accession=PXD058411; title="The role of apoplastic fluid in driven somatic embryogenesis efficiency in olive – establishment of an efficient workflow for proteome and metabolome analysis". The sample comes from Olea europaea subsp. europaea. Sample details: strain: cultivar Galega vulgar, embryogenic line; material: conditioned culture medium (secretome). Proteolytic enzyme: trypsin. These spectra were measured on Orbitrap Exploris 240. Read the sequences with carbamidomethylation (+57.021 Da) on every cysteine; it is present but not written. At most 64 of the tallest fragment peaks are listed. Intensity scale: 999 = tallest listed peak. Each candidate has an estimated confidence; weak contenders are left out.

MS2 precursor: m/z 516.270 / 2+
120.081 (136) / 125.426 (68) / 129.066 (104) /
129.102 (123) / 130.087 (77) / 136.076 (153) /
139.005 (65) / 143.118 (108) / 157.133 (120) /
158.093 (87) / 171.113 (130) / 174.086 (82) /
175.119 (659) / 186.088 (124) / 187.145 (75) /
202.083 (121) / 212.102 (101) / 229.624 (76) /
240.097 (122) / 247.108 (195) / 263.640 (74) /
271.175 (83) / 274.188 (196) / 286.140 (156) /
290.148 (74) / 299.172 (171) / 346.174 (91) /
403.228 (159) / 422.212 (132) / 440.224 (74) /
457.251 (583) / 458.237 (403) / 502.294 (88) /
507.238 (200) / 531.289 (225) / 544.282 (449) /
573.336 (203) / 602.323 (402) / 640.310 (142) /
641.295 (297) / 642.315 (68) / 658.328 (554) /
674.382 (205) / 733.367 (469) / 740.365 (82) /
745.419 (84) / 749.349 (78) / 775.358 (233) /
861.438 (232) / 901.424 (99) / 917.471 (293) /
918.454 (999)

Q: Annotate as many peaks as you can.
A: 175.12 = y1, 290.15 = y2, 403.23 = y3, 531.29 = y4, 602.32 = y5, 733.37 = y6, 861.44 = y7, 918.45 = y8, 171.11 = b2, 299.17 = b3, 158.09 = y1-NH3, 422.21 = y7-H2O++, 901.42 = y8-NH3, 143.12 = a2, 271.18 = a3

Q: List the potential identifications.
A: IGQMAQIDR [0.99]

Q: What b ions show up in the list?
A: b2 and b3.